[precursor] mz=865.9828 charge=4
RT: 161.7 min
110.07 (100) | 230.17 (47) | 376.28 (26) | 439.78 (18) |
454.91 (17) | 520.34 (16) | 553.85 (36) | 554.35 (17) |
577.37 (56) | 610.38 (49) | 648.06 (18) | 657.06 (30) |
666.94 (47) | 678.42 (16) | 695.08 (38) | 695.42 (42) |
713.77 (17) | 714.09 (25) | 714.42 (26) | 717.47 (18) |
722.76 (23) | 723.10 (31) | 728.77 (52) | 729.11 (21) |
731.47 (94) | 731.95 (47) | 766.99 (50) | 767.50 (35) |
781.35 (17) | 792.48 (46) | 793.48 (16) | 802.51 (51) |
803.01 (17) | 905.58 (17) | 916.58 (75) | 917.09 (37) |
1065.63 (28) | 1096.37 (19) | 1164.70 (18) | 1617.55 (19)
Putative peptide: [TMT6plex]-K[TMT6plex]YQVELLEAALDHNTIVC[Carbamidomethyl]LNTGSGK[TMT6plex]
Chance of being right: 99%
PTMs: a TMT 6/10/11-plex tag on the N-terminus, a TMT 6/10/11-plex tag on K1, carbamidomethylation on C18 and a TMT 6/10/11-plex tag on K25 | Chemical formula: C144[13C]12H257N36[15N]3O46S | Intensity explained: 64% | From protein: Endoribonuclease Dicer (Dicer1, Q8R418) | Protein positions: 46-70 | Observed mass: 3459.902 Da | Residues the ladder does not order: K1-Q3, V4-E5, L11-D12, S23-G24
Assigned peaks:
110.07 (100) (immonium H) | 230.17 (47) (unknown) | 376.28 (26) (y1+) | 439.78 (18) (b3++) |
454.91 (17) (unknown) | 520.34 (16) (y3+) | 553.85 (36) (b5++) | 554.35 (17) (unknown) |
577.37 (56) (y4+) | 610.38 (49) (b6++) | 648.06 (18) (unknown) | 657.06 (30) (b13+++) |
666.94 (47) (b7++) | 678.42 (16) (y5+) | 695.08 (38) (unknown) | 695.42 (42) (b14+++) |
713.77 (17) (unknown) | 714.09 (25) (unknown) | 714.42 (26) (unknown) | 717.47 (18) (unknown) |
722.76 (23) (unknown) | 723.10 (31) (unknown) | 728.77 (52) (b15+++) | 729.11 (21) (unknown) |
731.47 (94) (b8++) | 731.95 (47) (unknown) | 766.99 (50) (b9++) | 767.50 (35) (unknown) |
781.35 (17) (unknown) | 792.48 (46) (y6+) | 793.48 (16) (y6+ M+1) | 802.51 (51) (b10++) |
803.01 (17) (unknown) | 905.58 (17) (y7+) | 916.58 (75) (b12++) | 917.09 (37) (unknown) |
1065.63 (28) (y8+) | 1096.37 (19) (unknown) | 1164.70 (18) (y9+) | 1617.55 (19) (unknown)

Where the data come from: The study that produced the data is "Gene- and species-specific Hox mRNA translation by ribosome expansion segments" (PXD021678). The analysed material came from Mus musculus. Sample conditions: strain: FVB; material: embryo lysate; time: embryonic day 11.5; extract: 4xS1m aptamer RNA pulldown, RNase A eluate. Digestion was done with trypsin. How were the spectra acquired? On LTQ Orbitrap Elite, using HCD. Fragment masses are of low resolution, good to about 0.5 m/z.